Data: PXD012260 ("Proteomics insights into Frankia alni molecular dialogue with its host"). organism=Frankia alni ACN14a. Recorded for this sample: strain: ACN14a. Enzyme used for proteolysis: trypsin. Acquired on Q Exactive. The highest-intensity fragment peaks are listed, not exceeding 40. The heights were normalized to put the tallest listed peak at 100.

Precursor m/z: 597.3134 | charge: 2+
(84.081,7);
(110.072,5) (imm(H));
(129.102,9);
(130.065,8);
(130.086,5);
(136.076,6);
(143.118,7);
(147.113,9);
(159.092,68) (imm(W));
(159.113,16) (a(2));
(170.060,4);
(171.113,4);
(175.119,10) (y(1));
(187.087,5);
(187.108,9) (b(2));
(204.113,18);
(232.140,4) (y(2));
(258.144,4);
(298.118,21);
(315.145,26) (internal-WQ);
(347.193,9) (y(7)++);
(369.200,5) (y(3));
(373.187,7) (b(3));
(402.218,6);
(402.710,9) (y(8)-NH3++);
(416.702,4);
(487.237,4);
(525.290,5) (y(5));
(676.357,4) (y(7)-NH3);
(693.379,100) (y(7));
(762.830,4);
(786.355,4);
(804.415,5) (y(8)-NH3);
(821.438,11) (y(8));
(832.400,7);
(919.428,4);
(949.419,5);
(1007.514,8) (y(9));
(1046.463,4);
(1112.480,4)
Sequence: SVWQPAGVHGR
Probability correct: 0.99
Alternative assignments: none in contention
Modified residues: none; Theoretical neutral mass: 1192.6101 Da; Explained intensity: 66%; Protein: Malto-oligosyltrehalose trehalohydrolase (treZ, Q0RNX1); Location: 66-76; Protein's organism: Frankia alni; Measured neutral mass: 1192.612 Da; Order not shown by the fragments: S1-V2, P5-A6, G7-V8